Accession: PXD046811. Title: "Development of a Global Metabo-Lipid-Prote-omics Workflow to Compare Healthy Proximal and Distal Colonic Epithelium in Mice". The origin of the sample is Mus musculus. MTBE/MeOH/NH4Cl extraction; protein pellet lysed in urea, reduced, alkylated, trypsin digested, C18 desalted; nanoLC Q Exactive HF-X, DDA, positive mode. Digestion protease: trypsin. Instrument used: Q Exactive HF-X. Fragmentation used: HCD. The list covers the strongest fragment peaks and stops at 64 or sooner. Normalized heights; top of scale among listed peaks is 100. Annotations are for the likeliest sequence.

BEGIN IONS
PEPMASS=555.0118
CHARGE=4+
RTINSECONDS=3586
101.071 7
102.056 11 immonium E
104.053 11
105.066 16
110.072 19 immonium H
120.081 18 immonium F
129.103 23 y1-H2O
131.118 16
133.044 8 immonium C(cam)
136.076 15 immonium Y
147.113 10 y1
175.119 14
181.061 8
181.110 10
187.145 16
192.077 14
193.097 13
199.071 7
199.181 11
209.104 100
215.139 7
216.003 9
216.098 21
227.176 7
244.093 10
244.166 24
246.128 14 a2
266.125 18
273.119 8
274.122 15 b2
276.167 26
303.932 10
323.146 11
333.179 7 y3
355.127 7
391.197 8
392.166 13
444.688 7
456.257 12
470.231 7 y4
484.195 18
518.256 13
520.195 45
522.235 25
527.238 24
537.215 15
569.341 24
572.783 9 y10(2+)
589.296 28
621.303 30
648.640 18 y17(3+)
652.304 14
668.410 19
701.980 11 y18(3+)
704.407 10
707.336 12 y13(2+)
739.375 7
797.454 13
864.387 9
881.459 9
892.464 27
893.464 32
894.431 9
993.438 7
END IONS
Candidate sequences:
- LC(cam)C(cam)LEKGPN(deam)GYGFHLHGEK (70%)